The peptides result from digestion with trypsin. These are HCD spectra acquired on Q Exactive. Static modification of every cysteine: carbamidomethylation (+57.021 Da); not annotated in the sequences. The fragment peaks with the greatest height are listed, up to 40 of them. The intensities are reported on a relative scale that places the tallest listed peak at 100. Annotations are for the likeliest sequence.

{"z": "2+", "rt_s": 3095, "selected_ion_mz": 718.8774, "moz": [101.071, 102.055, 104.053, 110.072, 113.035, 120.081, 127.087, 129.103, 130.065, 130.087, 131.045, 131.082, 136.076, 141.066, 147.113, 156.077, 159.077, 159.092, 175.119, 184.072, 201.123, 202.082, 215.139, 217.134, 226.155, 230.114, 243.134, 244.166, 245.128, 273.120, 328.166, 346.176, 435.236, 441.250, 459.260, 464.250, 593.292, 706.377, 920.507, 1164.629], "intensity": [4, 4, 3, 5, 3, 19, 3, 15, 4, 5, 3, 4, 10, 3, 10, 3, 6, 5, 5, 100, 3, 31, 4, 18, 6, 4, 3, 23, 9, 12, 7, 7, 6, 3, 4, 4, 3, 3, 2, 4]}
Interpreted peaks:
ion	m/z
immonium E	102.055
immonium F	120.081
y1-H2O	129.103
y1-NH3	130.087
b1	131.045
immonium Y	136.076
y1	147.113
b2-H2O	184.072
b2	202.082
int. TL	215.139
int. PF-CO	217.134
y2-H2O	226.155
int. IE	243.134
y2	244.166
int. PF	245.128
b3	273.120
int. PFT-H2O	328.166
int. PFT	346.176
int. PFTL	459.260
y4	464.250
y5	593.292
y6	706.377
y8	920.507
y10	1164.629
Shortlist:
1. (+43.01)-SAAPFTLIEGYPK	90%
Modified residues: carbamylation on the N-terminus
Calculated mass: 1435.7347 Da
Error: +3.8 ppm
Share of listed intensity explained: 83%
Bonds covered: 9 of 12
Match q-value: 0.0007
Order taken from the database: P4-F5, T6-L7, G10-Y11